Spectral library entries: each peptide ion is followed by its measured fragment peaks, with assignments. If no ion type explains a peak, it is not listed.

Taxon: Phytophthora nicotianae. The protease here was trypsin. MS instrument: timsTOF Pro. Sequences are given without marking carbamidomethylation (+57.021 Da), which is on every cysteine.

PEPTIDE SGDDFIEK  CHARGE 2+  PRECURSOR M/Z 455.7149
{357.108, 31} (b4-H2O)
{375.115, 54} (b4)
{378.131, 24} (internal DDF)
{389.242, 83} (y3)
{435.155, 45} (internal GDDF)
{519.280, 22} (y4-NH3)
{522.184, 96} (b5)
{536.309, 130} (y4)
{651.337, 340} (y5)
{748.358, 30} (y6-H2O)
{766.363, 822} (y6)
{805.378, 220} (y7-H2O)
{823.382, 999} (y7)
Posterior probability: 0.99

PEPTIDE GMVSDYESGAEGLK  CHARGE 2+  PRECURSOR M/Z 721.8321
{288.139, 71} (b3)
{317.221, 27} (y3)
{375.171, 23} (b4)
{446.263, 36} (y4)
{472.186, 50} (b5-H2O)
{490.200, 42} (b5)
{517.301, 28} (y5)
{574.324, 146} (y6)
{625.268, 36} (a6)
{635.254, 36} (b6-H2O)
{653.266, 58} (b6)
{661.354, 332} (y7)
{693.327, 17} (y13²⁺)
{712.822, 72} (parent-H2O²⁺)
{764.291, 15} (b7-H2O)
{772.394, 37} (y8-H2O)
{782.317, 54} (b7)
{790.397, 341} (y8)
{869.347, 34} (b8)
{953.461, 395} (y9)
{997.399, 32} (b10)
{1051.474, 14} (y10-NH3)
{1068.488, 264} (y10)
{1137.523, 63} (y11-H2O)
{1155.525, 999} (y11)
{1236.579, 131} (y12-H2O)
{1254.585, 495} (y12)
{1442.654, 462} (parent)
Posterior probability: 0.99

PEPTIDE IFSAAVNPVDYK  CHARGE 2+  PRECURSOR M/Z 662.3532
{233.166, 33} (a2)
{261.162, 27} (b2)
{306.145, 17} (internal FSA)
{330.180, 41} (b3-H2O)
{348.196, 19} (b3)
{377.185, 27} (internal FSAA)
{401.225, 44} (b4-H2O)
{425.206, 69} (y3)
{462.272, 16} (a5)
{490.267, 30} (b5)
{523.267, 38} (y10-H2O²⁺)
{571.328, 26} (b6-H2O)
{589.333, 42} (b6)
{603.317, 15} (y5-H2O)
{621.327, 294} (y5)
{685.374, 23} (b7-H2O)
{703.384, 21} (b7)
{735.369, 424} (y6)
{834.441, 322} (y7)
{905.475, 341} (y8)
{976.512, 265} (y9)
{1045.525, 14} (y10-H2O)
{1046.528, 15} (y10-NH3)
{1063.545, 999} (y10)
{1192.606, 82} (y11-H2O)
{1210.621, 111} (y11)
Posterior probability: 0.99